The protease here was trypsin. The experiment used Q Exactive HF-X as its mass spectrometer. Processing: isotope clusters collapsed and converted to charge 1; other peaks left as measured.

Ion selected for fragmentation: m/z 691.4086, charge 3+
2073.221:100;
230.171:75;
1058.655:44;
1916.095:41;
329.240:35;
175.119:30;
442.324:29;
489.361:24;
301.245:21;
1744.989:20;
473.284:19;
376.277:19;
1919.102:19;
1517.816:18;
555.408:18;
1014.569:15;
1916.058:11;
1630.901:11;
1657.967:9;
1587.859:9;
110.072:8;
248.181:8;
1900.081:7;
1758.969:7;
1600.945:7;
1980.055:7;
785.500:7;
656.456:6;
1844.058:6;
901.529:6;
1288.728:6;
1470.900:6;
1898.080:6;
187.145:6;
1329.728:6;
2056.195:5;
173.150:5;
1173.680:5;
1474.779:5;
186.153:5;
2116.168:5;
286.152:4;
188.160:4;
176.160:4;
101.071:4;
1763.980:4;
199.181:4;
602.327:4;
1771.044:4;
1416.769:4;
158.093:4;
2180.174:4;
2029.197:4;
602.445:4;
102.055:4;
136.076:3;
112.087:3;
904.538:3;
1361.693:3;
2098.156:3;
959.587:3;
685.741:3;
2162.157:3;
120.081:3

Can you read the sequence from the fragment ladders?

For the precursor at m/z 691.4086 in charge state 3+, the neutral mass is 2071.204 Da.

y series, C-terminal end first, starting from the mass of water plus a proton (19.018):
y1 175.119: +156.101 = R
y(n) 473.284: +298.165 = an unassigned stretch
y(n) 602.327: +129.043 = E
y(n) 959.587: +357.260 = K(+229.16)
y(n) 1058.655: +99.068 = V
y(n) 1173.680: +115.025 = D
y(n) 1416.769: +243.089 = a mass that would fit D + Q, or E + N, or G + W
y(n) 1517.816: +101.047 = T
y(n) 1630.901: +113.085 = L/I
Final y -> MH+: 441.31 = a mass that would fit L/I + V, after taking off the terminal +229.16

b series | from N-terminus | start H+ (1.007):
b1 329.240: +328.233 = V with the terminal +229.16
b2 442.324: +113.084 = L/I
b3 555.408: +113.084 = L/I
b4 656.456: +101.048 = T
b5 785.500: +129.044 = E
b7 1014.569: +229.069 = a mass that would fit D + N
b9 1470.900: +456.331 = a mass that would fit K(+229.16) + V

Across the two ladders, b 785.500 to the complement of y 1173.680: 114.04 = N

Combined: (tmt)-VLLTENDVK(tmt)E<298.165>R. These steps give only the mass of each gap. Read L as L or I.

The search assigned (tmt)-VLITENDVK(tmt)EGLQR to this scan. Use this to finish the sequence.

298.165: GLQ, 298.164 by calculation
Whole peptide: calculated 2071.204 Da, measured 2071.204.

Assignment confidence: firm, 99%
Assignments: [(230.171, "tag ion"), (1058.655, "y7"), (329.240, "b1"), (175.119, "y1"), (442.324, "b2"), (301.245, "a1"), (473.284, "y4"), (1517.816, "y11"), (555.408, "b3"), (1014.569, "b7"), (1630.901, "y12"), (785.500, "b5"), (656.456, "b4"), (1470.900, "b9"), (1173.680, "y8"), (286.152, "y2-17"), (101.071, "immonium Q"), (602.327, "y5"), (1416.769, "y10"), (158.093, "y1-17"), (102.055, "immonium E"), (112.087, "immonium R-17"), (959.587, "y6"), (685.741, "parent-17^3+")]